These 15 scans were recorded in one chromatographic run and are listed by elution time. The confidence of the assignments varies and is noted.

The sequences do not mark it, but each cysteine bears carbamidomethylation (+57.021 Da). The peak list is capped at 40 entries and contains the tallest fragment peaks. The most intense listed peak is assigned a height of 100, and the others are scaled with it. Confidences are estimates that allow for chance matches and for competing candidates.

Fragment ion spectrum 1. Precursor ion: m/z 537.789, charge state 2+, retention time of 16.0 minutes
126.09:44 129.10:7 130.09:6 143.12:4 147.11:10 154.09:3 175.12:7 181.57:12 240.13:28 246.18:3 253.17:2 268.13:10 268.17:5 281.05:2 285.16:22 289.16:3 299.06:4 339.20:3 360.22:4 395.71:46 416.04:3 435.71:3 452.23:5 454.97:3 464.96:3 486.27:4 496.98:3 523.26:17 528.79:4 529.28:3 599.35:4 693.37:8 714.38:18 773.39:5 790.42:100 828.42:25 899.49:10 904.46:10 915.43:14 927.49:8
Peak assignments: 126.09 (Imm-K(ac)-NH3); 143.12 (a1); 175.12 (y1); 268.13 (b2-NH3); 268.17 (int(PK[+42.0106])); 285.16 (b2); 289.16 (y2); 339.20 (int(PK[+42.0106]A)); 395.71 (y6++); 452.23 (y3); 523.26 (y4); 528.79 (precursor-H2O++); 693.37 (y5); 773.39 (y6-NH3); 790.42 (y6); 904.46 (y7)
Plausible peptides:
1. K[+42.0106]NPK[+42.0106]AYNR | highly likely

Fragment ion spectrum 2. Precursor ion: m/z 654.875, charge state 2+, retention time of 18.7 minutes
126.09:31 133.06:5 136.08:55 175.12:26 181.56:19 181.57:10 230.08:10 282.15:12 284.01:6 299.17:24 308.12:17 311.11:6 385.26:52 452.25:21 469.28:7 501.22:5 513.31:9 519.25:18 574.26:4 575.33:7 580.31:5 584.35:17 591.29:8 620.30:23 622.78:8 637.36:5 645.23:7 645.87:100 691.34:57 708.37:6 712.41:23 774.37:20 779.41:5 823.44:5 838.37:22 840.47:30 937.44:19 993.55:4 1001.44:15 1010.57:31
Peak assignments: 126.09 (Imm-K(ac)-NH3); 175.12 (y1); 282.15 (b2-NH3); 299.17 (b2); 385.26 (y3); 452.25 (b3-NH3); 469.28 (b3); 513.31 (y4); 580.31 (b4-NH3); 584.35 (y5); 645.87 (precursor-H2O++); 708.37 (b5-NH3); 712.41 (y6); 779.41 (b6-NH3); 823.44 (y7-NH3); 840.47 (y7); 993.55 (y8-NH3); 1010.57 (y8)
Plausible peptides:
1. QK[+42.0106]K[+42.0106]QQAQPLR | highly likely

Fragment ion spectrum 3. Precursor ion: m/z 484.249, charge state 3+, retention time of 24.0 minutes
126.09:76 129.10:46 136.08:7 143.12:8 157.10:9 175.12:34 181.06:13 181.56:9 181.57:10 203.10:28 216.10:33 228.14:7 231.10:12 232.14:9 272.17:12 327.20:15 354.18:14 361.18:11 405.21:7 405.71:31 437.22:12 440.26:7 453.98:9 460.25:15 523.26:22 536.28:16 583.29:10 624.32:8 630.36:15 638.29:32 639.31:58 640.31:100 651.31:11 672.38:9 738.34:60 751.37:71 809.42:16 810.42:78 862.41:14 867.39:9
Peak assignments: 126.09 (Imm-K(ac)-NH3); 143.12 (Imm-K(ac)); 175.12 (y1); 232.14 (y2); 361.18 (y3); 460.25 (y4); 630.36 (y5)
Plausible peptides:
1. FNSNTSK[+42.0106]K[+42.0106]VEGR | less likely

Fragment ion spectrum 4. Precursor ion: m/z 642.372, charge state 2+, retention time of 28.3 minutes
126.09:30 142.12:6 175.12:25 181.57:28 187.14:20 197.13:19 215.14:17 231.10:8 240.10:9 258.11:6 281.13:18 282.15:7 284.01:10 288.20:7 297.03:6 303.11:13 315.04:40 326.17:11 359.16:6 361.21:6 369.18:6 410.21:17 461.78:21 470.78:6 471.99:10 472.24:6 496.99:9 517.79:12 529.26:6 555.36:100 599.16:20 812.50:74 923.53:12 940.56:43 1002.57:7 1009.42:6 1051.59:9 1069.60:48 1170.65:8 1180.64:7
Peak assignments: 126.09 (Imm-K(ac)-NH3); 175.12 (y1); 187.14 (a2); 197.13 (b2-H2O); 215.14 (b2); 231.10 (int(TE)); 240.10 (int(EQ-H2O)); 258.11 (int(EQ)); 288.20 (y2); 326.17 (b3-H2O); 359.16 (int(TEQ)); 461.78 (y7-H2O++); 470.78 (y7++); 472.24 (b4); 529.26 (int(TEQK[+42.0106])); 555.36 (y4); 812.50 (y6); 923.53 (y7-NH3); 940.56 (y7); 1051.59 (y8-H2O); 1069.60 (y8); 1170.65 (y9)
Plausible peptides:
1. LTEQK[+42.0106]SPK[+42.0106]IR | highly likely

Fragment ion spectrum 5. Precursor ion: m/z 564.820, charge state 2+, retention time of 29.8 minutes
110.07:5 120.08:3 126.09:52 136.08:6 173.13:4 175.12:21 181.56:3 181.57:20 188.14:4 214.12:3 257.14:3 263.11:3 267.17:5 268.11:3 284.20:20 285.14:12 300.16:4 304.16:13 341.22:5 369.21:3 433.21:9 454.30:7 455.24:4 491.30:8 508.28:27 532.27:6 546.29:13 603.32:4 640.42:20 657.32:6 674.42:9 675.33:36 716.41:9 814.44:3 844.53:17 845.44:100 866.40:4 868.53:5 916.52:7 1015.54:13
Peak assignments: 126.09 (Imm-K(ac)-NH3); 175.12 (y1); 267.17 (b2-NH3); 284.20 (b2); 300.16 (int(K[+42.0106]E)); 304.16 (y2); 341.22 (int(K[+42.0106]K[+42.0106])); 433.21 (y3); 454.30 (b3); 508.28 (y7++); 546.29 (y4); 657.32 (y5-H2O); 675.33 (y5); 845.44 (y6); 1015.54 (y7)
Plausible peptides:
1. LK[+42.0106]K[+42.0106]ELEER | highly likely

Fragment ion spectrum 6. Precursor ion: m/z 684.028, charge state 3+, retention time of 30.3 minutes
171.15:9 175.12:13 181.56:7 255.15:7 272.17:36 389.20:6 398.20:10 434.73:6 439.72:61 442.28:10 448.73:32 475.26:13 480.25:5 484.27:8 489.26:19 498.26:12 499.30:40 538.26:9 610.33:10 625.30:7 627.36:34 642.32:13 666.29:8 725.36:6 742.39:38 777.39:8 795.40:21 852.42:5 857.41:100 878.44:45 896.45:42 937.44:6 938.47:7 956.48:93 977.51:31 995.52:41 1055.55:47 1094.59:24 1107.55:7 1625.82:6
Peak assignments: 175.12 (y1); 255.15 (y2-NH3); 272.17 (y2); 389.20 (b6-H2O++); 398.20 (b6++); 439.72 (b7-H2O++); 442.28 (y3); 448.73 (b7++); 489.26 (b8-H2O++); 498.26 (b8++); 499.30 (y4); 538.26 (b4); 610.33 (y5-NH3); 625.30 (b5); 627.36 (y5); 725.36 (y6-NH3); 742.39 (y6); 777.39 (b6-H2O); 795.40 (b6); 857.41 (y7); 878.44 (b7-H2O); 896.45 (b7); 956.48 (y8); 977.51 (b8-H2O); 995.52 (b8); 1055.55 (y9); 1094.59 (b9)
Plausible peptides:
1. K[+42.0106]THESK[+42.0106]TVVVDDQGK[+42.0106]PR | highly likely

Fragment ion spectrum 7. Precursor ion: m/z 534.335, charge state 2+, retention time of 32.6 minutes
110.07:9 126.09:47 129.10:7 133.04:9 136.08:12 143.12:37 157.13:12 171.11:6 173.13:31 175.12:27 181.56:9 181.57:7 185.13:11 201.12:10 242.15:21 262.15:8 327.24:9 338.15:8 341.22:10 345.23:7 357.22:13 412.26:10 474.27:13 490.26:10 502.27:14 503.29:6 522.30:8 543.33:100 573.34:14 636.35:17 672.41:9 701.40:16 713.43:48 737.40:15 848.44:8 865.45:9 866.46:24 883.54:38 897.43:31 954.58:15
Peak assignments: 126.09 (Imm-K(ac)-NH3); 143.12 (Imm-K(ac)); 157.13 (a2); 175.12 (y1); 185.13 (b2); 242.15 (b3); 341.22 (int(GIK[+42.0106])); 357.22 (y5++); 412.26 (int(AGIK[+42.0106])); 543.33 (y4); 713.43 (y5); 883.54 (y7); 954.58 (y8)
Plausible peptides:
1. IAGIK[+42.0106]PK[+42.0106]TR | highly likely

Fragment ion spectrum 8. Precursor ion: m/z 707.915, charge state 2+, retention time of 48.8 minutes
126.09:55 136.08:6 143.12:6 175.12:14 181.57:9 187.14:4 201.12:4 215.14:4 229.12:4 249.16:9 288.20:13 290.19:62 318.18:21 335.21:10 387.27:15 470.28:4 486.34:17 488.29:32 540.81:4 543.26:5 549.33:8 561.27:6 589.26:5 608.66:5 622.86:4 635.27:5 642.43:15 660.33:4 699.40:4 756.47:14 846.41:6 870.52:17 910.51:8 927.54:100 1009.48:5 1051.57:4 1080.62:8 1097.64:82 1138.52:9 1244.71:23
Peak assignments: 126.09 (Imm-K(ac)-NH3); 143.12 (a1); 175.12 (y1); 288.20 (y2); 290.19 (a2); 318.18 (b2); 387.27 (y3); 470.28 (b3-H2O); 486.34 (y4); 488.29 (b3); 540.81 (y10-NH3++); 549.33 (y10++); 622.86 (y11++); 642.43 (y6); 699.40 (precursor-NH3++); 756.47 (y7); 870.52 (y8); 910.51 (y9-NH3); 927.54 (y9); 1080.62 (y10-NH3); 1097.64 (y10); 1244.71 (y11)
Plausible peptides:
1. K[+42.0106]FK[+42.0106]GNNGVVVLR | highly likely

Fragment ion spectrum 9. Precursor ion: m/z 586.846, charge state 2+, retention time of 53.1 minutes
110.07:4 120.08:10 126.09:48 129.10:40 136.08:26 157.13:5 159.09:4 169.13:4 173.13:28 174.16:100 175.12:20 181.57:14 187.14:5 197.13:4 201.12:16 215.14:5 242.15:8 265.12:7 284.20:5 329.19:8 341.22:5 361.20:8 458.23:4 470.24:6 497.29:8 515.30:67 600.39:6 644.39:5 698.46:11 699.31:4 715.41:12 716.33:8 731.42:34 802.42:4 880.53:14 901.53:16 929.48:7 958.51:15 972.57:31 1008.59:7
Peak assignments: 126.09 (Imm-K(ac)-NH3); 159.09 (Imm-W); 173.13 (a2); 175.12 (y1); 201.12 (b2); 361.20 (y2); 644.39 (y4); 731.42 (y5); 901.53 (y6); 972.57 (y7)
Plausible peptides:
1. SLAK[+42.0106]SK[+42.0106]LWR | highly likely

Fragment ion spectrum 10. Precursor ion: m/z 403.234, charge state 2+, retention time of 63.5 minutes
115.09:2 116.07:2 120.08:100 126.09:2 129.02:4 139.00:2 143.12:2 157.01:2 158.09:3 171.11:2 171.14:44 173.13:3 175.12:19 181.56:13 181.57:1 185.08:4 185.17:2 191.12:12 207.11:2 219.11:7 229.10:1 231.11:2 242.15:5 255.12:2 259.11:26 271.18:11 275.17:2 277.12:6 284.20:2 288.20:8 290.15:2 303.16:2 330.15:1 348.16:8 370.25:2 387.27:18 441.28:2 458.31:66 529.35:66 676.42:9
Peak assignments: 120.08 (Imm-F); 143.12 (int(AV-CO)); 158.09 (y1-NH3); 171.11 (int(AV)); 175.12 (y1); 191.12 (int(FA-CO)); 219.11 (int(FA)); 242.15 (int(AAV)); 259.11 (b2-H2O); 271.18 (y2-NH3); 277.12 (b2); 284.20 (int(AVI)); 288.20 (y2); 290.15 (int(FAA)); 330.15 (b3-H2O); 348.16 (b3); 370.25 (y3-NH3); 387.27 (y3); 441.28 (y4-NH3); 458.31 (y4); 529.35 (y5); 676.42 (y6)
Plausible peptides:
1. [+42.0106]-SFAAVIR | highly likely

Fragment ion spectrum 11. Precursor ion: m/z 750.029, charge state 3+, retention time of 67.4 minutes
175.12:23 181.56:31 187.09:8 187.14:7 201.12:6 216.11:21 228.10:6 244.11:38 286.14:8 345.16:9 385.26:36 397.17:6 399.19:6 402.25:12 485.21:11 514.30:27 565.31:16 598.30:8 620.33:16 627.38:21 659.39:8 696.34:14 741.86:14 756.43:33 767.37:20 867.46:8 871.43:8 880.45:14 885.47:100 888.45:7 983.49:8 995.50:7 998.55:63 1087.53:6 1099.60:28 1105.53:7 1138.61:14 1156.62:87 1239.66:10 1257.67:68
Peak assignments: 175.12 (y1); 201.12 (b2); 399.19 (b4-H2O); 402.25 (y3); 565.31 (y4); 995.50 (y7)
Plausible peptides:
1. LSESIESVNM[+15.9949]FEK[+42.0106]MYGK[+42.0106]R | less likely

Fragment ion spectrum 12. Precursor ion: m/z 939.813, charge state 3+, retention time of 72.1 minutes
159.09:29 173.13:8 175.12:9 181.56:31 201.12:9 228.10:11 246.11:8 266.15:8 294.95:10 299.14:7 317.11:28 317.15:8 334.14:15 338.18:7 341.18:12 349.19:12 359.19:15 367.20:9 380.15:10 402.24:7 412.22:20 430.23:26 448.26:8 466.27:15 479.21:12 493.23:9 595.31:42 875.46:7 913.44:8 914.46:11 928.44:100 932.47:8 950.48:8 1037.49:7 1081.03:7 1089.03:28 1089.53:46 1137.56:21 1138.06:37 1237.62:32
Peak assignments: 175.12 (y1); 228.10 (b3-H2O); 246.11 (b3); 299.14 (int(TNT-H2O)); 317.15 (int(TNT)); 338.18 (y2); 341.18 (b4-H2O); 359.19 (b4); 402.24 (a5); 412.22 (b5-H2O); 430.23 (b5); 913.44 (y6); 914.46 (y6 iso1); 1089.03 (y19++); 1089.53 (y19++ iso1); 1137.56 (y20++); 1138.06 (y20++ iso1); 1237.62 (y9)
Plausible peptides:
1. SSAIAIPPPSPASSTNTPNLFEK[+42.0106]EYR as its M+1 isotope | highly likely

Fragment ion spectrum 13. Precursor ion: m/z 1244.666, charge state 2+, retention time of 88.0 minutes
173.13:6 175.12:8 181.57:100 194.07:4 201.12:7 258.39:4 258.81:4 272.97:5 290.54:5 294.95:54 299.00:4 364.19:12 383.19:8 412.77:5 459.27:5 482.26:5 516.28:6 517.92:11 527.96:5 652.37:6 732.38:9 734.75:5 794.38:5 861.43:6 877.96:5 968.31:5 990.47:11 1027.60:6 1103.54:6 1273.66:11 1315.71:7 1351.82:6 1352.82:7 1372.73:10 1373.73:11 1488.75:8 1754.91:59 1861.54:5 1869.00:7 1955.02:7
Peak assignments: 173.13 (a2); 175.12 (y1); 201.12 (b2); 364.19 (b3); 383.19 (int(PK[+42.0106]D)); 459.27 (y4); 482.26 (int(PK[+42.0106]DV)); 516.28 (b5-H2O); 652.37 (int(PK[+42.0106]DVK[+42.0106])); 732.38 (y6); 861.43 (y7); 877.96 (y14++); 990.47 (y8); 1273.66 (y10); 1372.73 (y11); 1373.73 (y11 iso1); 1754.91 (y14); 1955.02 (y16)
Plausible peptides:
1. TVYLGSLPK[+42.0106]DVK[+42.0106]IEEICNAVR | highly likely

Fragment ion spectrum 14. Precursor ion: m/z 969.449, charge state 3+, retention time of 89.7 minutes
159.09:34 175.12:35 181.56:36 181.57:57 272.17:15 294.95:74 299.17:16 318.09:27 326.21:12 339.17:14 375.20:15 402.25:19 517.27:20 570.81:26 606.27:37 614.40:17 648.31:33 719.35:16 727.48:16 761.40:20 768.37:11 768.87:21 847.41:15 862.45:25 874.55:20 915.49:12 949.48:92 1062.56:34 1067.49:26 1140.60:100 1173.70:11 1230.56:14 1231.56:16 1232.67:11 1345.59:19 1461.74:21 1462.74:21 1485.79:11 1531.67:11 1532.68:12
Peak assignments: 175.12 (y1); 318.09 (b3); 402.25 (y3); 517.27 (y4); 648.31 (y5); 761.40 (y6); 862.45 (y7); 949.48 (y8); 1062.56 (y9); 1232.67 (y10); 1461.74 (y12); 1462.74 (y12 iso1)
Plausible peptides:
1. SDDFEGVYTCTK[+42.0106]NDK[+42.0106]LSTIMDNIR | less likely

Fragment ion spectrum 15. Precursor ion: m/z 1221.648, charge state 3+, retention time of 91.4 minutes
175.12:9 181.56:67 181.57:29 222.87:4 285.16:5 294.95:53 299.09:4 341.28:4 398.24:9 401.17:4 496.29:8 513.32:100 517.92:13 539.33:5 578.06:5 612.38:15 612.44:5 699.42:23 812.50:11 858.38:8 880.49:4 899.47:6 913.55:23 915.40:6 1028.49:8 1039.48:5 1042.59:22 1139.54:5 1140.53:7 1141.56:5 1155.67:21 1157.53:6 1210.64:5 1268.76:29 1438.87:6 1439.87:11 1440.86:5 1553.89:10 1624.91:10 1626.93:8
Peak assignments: 175.12 (y1); 285.16 (int(K[+42.0106]N)); 398.24 (b3); 401.17 (int(PSSE)); 496.29 (y4-NH3); 513.32 (y4); 612.38 (y5); 699.42 (y6); 812.50 (y7); 913.55 (y8); 1039.48 (b9-NH3); 1042.59 (y9); 1139.54 (b10-H2O); 1140.53 (b10-NH3); 1141.56 (b21++); 1155.67 (y10); 1157.53 (b10); 1268.76 (y11); 1438.87 (y13); 1439.87 (y13 iso1); 1553.89 (y14); 1624.91 (y15)
Plausible peptides:
1. NIK[+42.0106]NTNEEATPIPSSETK[+42.0106]ADGILLETISVPQIR | about even

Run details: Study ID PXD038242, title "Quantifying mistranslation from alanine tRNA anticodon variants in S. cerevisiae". Sample origin: Saccharomyces cerevisiae. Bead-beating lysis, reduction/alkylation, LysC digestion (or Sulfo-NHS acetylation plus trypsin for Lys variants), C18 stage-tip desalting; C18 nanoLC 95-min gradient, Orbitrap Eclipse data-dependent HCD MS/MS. The sample: material: cells; medium: medium lacking leucine and uracil. Cleavage enzyme: trypsin. Mass spectrometer Orbitrap Eclipse, fragmentation HCD.